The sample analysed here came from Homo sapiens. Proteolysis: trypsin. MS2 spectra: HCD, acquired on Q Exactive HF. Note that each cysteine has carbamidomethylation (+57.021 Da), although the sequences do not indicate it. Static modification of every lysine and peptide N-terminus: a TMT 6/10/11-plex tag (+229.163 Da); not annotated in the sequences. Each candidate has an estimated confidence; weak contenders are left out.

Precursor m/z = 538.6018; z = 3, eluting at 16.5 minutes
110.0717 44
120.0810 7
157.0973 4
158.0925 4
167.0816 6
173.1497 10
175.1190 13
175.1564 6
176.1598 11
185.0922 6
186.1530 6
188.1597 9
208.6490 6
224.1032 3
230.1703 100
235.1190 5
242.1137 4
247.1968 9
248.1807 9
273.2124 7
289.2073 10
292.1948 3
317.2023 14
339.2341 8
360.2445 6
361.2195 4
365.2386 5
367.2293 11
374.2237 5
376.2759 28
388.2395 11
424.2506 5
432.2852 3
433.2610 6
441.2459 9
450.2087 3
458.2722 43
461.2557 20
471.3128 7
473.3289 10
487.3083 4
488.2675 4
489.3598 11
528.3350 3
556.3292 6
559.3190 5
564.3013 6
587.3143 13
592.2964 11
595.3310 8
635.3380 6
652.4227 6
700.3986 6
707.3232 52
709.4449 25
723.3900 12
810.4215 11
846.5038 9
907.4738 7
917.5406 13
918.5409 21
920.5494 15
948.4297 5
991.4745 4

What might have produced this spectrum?
- SGSMDPSGAHPSVR: 99%

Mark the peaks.
y1 = 175.12, y3 = 361.22, y4 = 458.27, y5 = 595.33, y7 = 723.39, y8 = 810.42, y9 = 907.47, b1 = 317.20, b2 = 374.22, b3 = 461.26, b4 = 592.30, b5 = 707.32, b8 = 948.43, y1-NH3 = 158.09, y4-NH3 = 441.25, a1 = 289.21, a3 = 433.26, a4 = 564.30, internal PSG-H2O = 224.10, internal PSG = 242.11, internal PSGAH = 450.21, imm. H = 110.07, tag ion = 230.17

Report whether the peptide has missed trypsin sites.
None present.

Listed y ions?
y1, y3, y4, y5, y7, y8 and y9.